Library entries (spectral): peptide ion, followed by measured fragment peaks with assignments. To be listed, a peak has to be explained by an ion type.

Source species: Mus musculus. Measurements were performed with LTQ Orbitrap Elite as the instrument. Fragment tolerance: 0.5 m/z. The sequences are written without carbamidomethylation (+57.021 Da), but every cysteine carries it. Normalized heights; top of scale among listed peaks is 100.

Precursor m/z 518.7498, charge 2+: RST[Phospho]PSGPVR
175.1 2 y1
244.1 5 b2
327.1 41 b3-H3PO4
407.1 9 b3-H2O
425.1 5 b3
428.2 7 y4
429.3 2 y4 isotope
509.9 30 prec-H2O 2+
591.3 5 b5-H2O
612.3 100 y6
613.2 36 y6 isotope
695.4 4 y7-H3PO4
764.3 2 b8-H3PO4
Certainty: strong, 90%
Close rivals: RS[Phospho]TPSGPVR, very weak, 5%

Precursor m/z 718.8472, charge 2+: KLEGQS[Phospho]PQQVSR
262.2 10 y2
489.4 11 y4
605.7 37 y11-H3PO4 2+
625.3 37 b6-H3PO4
626.3 10 b6-H3PO4 isotope
655.2 30 y11 2+
709.8 100 prec-H2O 2+
714.4 23 y6
783.4 18 y7-H3PO4
968.5 40 y9-H3PO4
969.5 17 y9-H3PO4 isotope
1066.5 19 y9
1097.5 17 y10-H3PO4
1098.5 10 y10-H3PO4 isotope
Certainty: very strong, 99%

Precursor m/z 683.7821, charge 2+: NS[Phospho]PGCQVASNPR
272.2 19 y2
386.3 13 y3
466.3 12 y8 2+
473.3 21 y4
543.3 100 y10 2+
577.9 15 y11-H3PO4 2+
596.1 7 b5
643.3 19 y6
644.3 5 y6 isotope
725.2 19 b7-H3PO4
771.4 21 y7
796.4 12 b8-H3PO4
883.3 5 b9-H3PO4
931.4 13 y8
988.6 12 y9
997.4 9 b10-H3PO4
1085.5 14 y10
1095.4 10 b10
Certainty: very strong, 99%

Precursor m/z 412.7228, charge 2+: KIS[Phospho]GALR
175.2 18 y1
225.1 12 b2-NH3
242.2 39 b2
341.2 41 y3-H2O
416.3 28 y4
485.3 84 y5-H3PO4
486.2 21 y5-H3PO4 isotope
552.3 11 b6-H3PO4
583.2 16 y5
598.4 100 y6-H3PO4
599.4 33 y6-H3PO4 isotope
696.3 8 y6
Certainty: very strong, 99%